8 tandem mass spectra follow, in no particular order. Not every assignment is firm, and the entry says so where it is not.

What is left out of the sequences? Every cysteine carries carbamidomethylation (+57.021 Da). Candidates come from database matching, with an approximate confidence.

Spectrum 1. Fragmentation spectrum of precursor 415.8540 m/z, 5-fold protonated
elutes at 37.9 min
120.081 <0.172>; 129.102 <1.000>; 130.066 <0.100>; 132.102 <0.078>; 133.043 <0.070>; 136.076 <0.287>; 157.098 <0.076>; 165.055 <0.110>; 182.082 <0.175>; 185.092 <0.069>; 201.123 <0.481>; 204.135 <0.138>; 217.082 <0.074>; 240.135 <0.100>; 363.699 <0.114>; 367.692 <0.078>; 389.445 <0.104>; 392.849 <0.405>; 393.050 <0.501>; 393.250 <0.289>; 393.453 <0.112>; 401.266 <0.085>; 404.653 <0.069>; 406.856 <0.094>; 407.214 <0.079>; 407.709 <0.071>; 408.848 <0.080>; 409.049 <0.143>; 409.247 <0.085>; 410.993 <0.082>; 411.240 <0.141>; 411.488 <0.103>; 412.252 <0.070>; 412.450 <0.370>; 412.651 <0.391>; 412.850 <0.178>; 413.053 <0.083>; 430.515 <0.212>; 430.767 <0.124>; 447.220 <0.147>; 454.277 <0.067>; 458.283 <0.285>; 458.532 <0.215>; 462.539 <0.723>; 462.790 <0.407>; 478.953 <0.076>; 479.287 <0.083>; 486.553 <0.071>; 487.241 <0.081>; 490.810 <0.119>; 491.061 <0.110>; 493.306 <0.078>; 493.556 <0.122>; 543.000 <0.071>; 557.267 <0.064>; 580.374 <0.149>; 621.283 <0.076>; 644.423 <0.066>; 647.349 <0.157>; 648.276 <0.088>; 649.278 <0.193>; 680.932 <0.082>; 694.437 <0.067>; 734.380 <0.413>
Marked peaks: y2+ +KG at 204.14 | y4+ +NE at 447.22 | y13+++ at 478.95 | y17^5 at 392.85 | b12++ at 694.44 | a2+ at 201.12 | prec-H2O^5 at 412.25 | prec-NH3^5 at 412.45 | y17^5 13C at 393.05 | y17^5 13C2 at 393.25 | y17^5 13C3 at 393.45 | prec-NH3^5 13C at 412.65 | prec-NH3^5 13C2 at 412.85 | prec-NH3^5 13C3 at 413.05 | y13+++ 13C at 479.29
Assignment: DLKKRPPRPVSLKINEKG, 0.60

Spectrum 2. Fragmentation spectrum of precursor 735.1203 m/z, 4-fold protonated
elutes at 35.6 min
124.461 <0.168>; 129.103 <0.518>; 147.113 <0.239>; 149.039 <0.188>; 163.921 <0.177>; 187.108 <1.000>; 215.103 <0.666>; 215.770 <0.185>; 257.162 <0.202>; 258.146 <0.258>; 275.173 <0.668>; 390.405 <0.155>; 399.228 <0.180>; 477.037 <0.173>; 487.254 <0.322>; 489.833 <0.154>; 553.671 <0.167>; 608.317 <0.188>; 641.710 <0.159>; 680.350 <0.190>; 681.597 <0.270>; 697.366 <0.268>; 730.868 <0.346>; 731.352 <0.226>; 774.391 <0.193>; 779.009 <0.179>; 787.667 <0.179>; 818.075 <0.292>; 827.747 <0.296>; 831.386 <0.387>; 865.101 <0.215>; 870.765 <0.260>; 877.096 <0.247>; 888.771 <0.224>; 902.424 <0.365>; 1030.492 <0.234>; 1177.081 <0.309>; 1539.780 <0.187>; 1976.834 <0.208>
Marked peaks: y1+ +K at 147.11 | y2+ +Q at 275.17 | y4+ +PD at 487.25 | y7+ +TEN at 831.39 | y8+ +A at 902.42 | y9+ +Q at 1030.49 | y18+++ at 680.35 | y21++ +NAE at 1177.08 | y22+++ +K at 827.75 | y23+++ +E at 870.77 | y24++++ +I at 681.60 | b2+ +DV at 215.10 | y1-H2O+ at 129.10 | y2-H2O+ at 257.16 | y2-NH3+ at 258.15 | a2+ at 187.11 | prec-NH3++++ at 730.87
Assignment: DVIEKNAESLHTEKKNAQATENPDQK, 0.90
Taxon: Trichoplusia ni

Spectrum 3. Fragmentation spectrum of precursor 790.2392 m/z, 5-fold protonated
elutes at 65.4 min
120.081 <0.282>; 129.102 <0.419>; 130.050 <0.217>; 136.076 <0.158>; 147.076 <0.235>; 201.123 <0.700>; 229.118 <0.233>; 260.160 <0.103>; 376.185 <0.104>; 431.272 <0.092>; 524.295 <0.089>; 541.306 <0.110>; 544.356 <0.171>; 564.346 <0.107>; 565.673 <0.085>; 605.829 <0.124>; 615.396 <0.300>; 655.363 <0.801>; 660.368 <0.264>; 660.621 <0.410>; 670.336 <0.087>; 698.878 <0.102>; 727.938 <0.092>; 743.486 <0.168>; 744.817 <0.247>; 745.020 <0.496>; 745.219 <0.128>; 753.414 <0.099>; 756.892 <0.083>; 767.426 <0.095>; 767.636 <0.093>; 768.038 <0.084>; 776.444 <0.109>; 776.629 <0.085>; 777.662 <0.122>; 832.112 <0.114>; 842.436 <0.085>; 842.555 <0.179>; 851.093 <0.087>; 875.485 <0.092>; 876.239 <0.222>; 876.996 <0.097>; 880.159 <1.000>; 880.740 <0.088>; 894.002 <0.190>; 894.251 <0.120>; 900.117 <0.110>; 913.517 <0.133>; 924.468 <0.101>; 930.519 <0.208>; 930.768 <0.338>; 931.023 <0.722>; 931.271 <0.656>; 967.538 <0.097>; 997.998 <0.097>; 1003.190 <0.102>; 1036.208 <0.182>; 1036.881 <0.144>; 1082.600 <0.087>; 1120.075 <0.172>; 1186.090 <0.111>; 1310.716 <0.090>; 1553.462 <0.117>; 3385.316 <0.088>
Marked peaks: y4+ at 431.27 | y5+ +I at 544.36 | y6+ +A at 615.40 | y7+ +K at 743.49 | y8+ +V at 842.56 | y11++ +DAV at 564.35 | y14++ +LVD at 727.94 | y17++ +DQK at 913.52 | y24+++ at 880.16 | y26+++ +YV at 967.54 | b2+ +DI at 229.12 | b3+ +F at 376.19 | b9++ at 524.30 | b10++ +Y at 605.83 | b11++ +V at 655.36 | y24-H2O++ at 1310.72 | a2+ at 201.12 | Imm-F at 120.08 | Imm-Y at 136.08
Assignment: DIFASKKEKYVPSEQRKSDQKLVDDAVVKAIGKRA, 0.90
Taxon: Trichoplusia ni

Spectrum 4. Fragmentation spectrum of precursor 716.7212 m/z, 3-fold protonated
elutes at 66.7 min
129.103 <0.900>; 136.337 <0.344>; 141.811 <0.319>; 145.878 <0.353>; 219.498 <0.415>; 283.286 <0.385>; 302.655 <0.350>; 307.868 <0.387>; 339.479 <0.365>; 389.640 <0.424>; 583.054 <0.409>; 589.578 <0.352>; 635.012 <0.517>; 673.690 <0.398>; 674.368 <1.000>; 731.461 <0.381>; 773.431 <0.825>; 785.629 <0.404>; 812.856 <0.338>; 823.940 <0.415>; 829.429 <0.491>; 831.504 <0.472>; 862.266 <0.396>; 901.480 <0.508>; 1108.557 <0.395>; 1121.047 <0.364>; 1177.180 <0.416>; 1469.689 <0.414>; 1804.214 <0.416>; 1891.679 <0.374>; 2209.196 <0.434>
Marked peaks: y7+ at 831.50 | b6+ at 674.37 | b7+ +V at 773.43 | b8+ +Q at 901.48
Assignment: DRIFAAVQSNNTTKNRSIL, 0.60

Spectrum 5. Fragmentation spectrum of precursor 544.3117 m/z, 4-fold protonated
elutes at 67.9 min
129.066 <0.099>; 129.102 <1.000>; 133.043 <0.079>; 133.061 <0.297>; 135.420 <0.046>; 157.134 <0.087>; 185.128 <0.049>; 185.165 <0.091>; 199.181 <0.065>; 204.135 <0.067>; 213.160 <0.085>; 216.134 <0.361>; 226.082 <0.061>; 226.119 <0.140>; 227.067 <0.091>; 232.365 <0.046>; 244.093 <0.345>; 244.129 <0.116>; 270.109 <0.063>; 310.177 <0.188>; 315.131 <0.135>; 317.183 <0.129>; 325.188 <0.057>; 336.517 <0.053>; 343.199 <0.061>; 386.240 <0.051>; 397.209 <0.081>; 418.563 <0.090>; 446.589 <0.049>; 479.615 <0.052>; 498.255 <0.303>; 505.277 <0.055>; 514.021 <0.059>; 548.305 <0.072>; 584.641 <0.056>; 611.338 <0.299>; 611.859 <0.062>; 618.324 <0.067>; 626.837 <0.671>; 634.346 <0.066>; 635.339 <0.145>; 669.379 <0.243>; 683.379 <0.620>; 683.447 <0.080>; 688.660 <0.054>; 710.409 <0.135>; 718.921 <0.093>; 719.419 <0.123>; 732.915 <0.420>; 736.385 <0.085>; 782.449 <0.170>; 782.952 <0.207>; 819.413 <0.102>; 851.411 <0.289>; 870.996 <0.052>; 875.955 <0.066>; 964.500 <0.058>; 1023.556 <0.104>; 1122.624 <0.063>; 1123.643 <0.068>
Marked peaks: y2+ +KY at 310.18 | y3+ +S at 397.21 | y4+ +T at 498.26 | y5+ +I at 611.34 | y6+ +V at 710.41 | b2+ +DK at 244.13 | b3+ +V at 343.20 | b12++ at 626.84 | b13++ +L at 683.38 | b14++ +V at 732.92 | b15++ +V at 782.45 | b2-H2O+ at 226.12 | b3-H2O+ at 325.19 | b12-NH3++ at 618.32 | a2+ at 216.13 | GA internal at 129.07 | LV-CO internal at 185.17 | LV internal at 213.16 | TSK internal at 317.18 | b15++ 13C at 782.95
Assignment: DKVGAKPGREVDLVVITSKY, 0.90
Taxon: Trichoplusia ni

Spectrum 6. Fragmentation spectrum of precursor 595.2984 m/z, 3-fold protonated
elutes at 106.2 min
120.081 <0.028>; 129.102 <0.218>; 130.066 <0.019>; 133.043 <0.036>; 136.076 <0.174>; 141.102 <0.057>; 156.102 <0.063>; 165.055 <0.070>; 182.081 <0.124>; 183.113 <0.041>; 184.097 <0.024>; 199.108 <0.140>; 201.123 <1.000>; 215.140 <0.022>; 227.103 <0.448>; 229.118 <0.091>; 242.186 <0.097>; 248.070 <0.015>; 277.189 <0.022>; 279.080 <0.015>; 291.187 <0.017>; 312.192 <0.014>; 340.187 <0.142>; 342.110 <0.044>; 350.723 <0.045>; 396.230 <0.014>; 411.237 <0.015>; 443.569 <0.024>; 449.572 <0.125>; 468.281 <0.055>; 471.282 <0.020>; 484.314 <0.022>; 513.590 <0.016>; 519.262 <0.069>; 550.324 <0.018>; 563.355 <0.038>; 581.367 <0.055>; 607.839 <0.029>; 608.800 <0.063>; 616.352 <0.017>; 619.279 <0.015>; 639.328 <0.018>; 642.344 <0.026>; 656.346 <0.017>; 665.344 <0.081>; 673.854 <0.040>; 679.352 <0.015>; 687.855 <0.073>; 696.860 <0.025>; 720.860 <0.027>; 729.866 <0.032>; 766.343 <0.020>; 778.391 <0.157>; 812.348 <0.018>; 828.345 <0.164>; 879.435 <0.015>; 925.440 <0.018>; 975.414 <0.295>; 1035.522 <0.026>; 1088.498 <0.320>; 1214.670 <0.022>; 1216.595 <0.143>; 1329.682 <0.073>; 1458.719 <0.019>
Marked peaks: y1+ +Y at 182.08 | y2+ +C at 342.11 | y6+ at 828.35 | y7+ +F at 975.41 | y8+ +L at 1088.50 | y9+ +K at 1216.60 | y9++ at 608.80 | y10+ +I at 1329.68 | y10++ at 665.34 | y11+ +E at 1458.72 | y11++ at 729.87 | y12++ +P at 778.39 | y12+++ at 519.26 | b2+ +DI at 229.12 | y11-H2O++ at 720.86 | b6-NH3++ at 340.19 | a2+ at 201.12 | PE-CO internal at 199.11 | PE internal at 227.10 | IK internal at 242.19 | SC internal at 248.07 | PEIK internal at 468.28 | EIKL internal at 484.31 | PEIKL internal at 581.37 | Imm-F at 120.08 | Imm-C(cam) at 133.04 | Imm-Y at 136.08
Assignment: DIPEIKLFGRWSCY, 0.99

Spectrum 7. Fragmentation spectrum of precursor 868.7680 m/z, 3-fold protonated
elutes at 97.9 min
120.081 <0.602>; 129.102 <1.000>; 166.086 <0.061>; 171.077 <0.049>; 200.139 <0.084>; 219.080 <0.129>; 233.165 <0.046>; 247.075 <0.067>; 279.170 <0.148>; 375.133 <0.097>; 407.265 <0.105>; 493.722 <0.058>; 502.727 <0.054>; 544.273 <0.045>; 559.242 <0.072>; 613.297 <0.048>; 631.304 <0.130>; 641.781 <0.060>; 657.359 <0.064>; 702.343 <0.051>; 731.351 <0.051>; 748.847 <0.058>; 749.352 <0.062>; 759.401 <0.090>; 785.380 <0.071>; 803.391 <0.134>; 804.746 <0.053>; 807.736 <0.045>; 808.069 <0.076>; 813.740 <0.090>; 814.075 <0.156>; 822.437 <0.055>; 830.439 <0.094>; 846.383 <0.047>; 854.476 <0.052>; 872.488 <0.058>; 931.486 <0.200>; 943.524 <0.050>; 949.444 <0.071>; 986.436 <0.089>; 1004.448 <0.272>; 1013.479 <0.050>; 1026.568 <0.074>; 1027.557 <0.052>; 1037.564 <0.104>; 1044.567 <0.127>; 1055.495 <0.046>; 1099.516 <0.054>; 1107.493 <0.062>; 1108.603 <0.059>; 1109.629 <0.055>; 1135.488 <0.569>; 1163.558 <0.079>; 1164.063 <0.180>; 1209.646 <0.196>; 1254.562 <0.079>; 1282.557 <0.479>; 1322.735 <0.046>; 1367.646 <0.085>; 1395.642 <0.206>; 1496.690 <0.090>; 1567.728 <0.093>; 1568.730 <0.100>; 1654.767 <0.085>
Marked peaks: y1+ +F at 166.09 | y2+ +L at 279.17 | y3+ +K at 407.27 | y7+ at 822.44 | y9+ +SK at 1037.56 | y10+ +A at 1108.60 | y11+ +T at 1209.65 | y12+ +I at 1322.74 | b2+ +DM at 247.08 | b3+ +Q at 375.13 | b6+ +LSR at 731.35 | b7+ +D at 846.38 | b9+ +GT at 1004.45 | b9++ at 502.73 | b10+ +M at 1135.49 | b11+ +F at 1282.56 | b11++ at 641.78 | b12+ +I at 1395.64 | b13+ +T at 1496.69 | b13++ at 748.85 | b14+ +A at 1567.73 | b15+ +S at 1654.77 | b17++ +KD at 949.44 | b18++ +Q at 1013.48 | b20++ +TA at 1099.52 | b21++ +K at 1163.56 | b9-H2O+ at 986.44 | b9-H2O++ at 493.72 | b10-H2O++ at 559.24 | a2+ at 219.08 | a10+ at 1107.49 | a11+ at 1254.56 | a12+ at 1367.65 | AK internal at 200.14 | Imm-F at 120.08 | b13++ 13C at 749.35 | b21++ 13C at 1164.06 | b14+ 13C at 1568.73
Assignment: DMQLSRDGTMFITASKDQTAKLF, 0.99
Taxon: Trichoplusia ni

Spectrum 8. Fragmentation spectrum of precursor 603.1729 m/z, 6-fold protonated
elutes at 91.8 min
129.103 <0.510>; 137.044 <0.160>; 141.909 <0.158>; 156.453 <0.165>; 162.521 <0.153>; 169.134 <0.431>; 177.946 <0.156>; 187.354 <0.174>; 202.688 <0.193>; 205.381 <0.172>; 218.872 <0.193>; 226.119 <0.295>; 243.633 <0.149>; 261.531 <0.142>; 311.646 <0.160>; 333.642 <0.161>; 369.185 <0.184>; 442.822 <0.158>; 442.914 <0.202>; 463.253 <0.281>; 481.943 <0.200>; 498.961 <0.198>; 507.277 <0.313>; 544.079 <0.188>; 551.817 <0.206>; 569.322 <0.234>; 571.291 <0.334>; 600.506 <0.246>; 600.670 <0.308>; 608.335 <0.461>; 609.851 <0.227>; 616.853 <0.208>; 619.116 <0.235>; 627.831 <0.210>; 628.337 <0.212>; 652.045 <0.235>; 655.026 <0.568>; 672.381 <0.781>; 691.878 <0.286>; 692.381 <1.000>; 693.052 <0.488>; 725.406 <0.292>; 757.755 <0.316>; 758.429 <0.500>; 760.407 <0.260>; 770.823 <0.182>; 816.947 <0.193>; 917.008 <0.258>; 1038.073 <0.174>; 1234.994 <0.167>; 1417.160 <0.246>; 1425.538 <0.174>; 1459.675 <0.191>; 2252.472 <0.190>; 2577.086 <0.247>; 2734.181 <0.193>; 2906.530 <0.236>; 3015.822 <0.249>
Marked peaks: y8++ at 463.25 | y10++ +SE at 571.29 | y11++ +I at 627.83 | y12++ +K at 691.88 | y13++ +H at 760.41 | y13+++ at 507.28 | y14++ +L at 816.95 | y16++ +SL at 917.01 | y18++ +LE at 1038.07 | y18+++ at 692.38 | y19+++ +V at 725.41 | y20+++ +P at 757.76 | b10++ at 608.34 | b11++ +K at 672.38 | y11++ 13C at 628.34
Assignment: DRVYRQLVANKPVLESLLHKISEHRLEGRTG, 0.90
Taxon: Trichoplusia ni

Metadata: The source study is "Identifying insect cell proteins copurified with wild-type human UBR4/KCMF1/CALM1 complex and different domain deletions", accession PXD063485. Taxon: Trichoplusia ni. Sample details: strain: High Five cells; material: purified recombinant human UBR4/KCMF1/CALM1 complex with copurified insect proteins; extract: HisTrap affinity and size-exclusion purification. The sample was digested using Asp-N. These are HCD spectra acquired on Orbitrap Exploris 480.